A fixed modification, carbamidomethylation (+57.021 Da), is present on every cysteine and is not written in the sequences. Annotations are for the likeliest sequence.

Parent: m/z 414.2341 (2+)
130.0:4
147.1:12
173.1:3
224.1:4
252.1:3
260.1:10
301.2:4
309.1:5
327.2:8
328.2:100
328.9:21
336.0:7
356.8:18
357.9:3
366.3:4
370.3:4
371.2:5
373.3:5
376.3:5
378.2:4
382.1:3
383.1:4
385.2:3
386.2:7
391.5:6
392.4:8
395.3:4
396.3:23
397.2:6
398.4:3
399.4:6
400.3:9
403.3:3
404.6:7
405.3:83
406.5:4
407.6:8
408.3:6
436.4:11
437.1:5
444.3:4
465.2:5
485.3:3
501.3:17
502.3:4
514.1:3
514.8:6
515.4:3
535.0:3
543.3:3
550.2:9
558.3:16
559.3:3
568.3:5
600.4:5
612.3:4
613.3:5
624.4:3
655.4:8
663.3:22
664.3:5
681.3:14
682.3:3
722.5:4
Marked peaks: y1 147.1 | y2 260.1 | y3 373.3 | y4 444.3 | y5 501.3 | y6 558.3 | y7 655.4 | y7^2 328.2 | y8^2 356.8 | b2 173.1 | b4 327.2 | b7 568.3 | b8 681.3 | y1-NH3 130.0 | b3-H2O 252.1 | b4-H2O 309.1 | b6-H2O 437.1 | b7-H2O 550.2 | b8-H2O 663.3 | prec-H2O^2 405.3 | y5 13C 502.3 | y6 13C 559.3 | b8-H2O 13C 664.3 | b8 13C 682.3
Sequences that fit: {"DGPGGAILK": "99%"}
Modifications: none | Elemental formula: C36H62N10O12 | Calculated mass: 826.4549 Da | Peptide ends: one end was not made by the enzyme

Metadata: Sample conditions: run type: standard; material: synthetic tryptic peptide pool. Mass spectrometer: Orbitrap Fusion ETD. Fragmentation method: CID. The fragment scans are low resolution (about ±0.5 m/z). Material: synthetic peptides.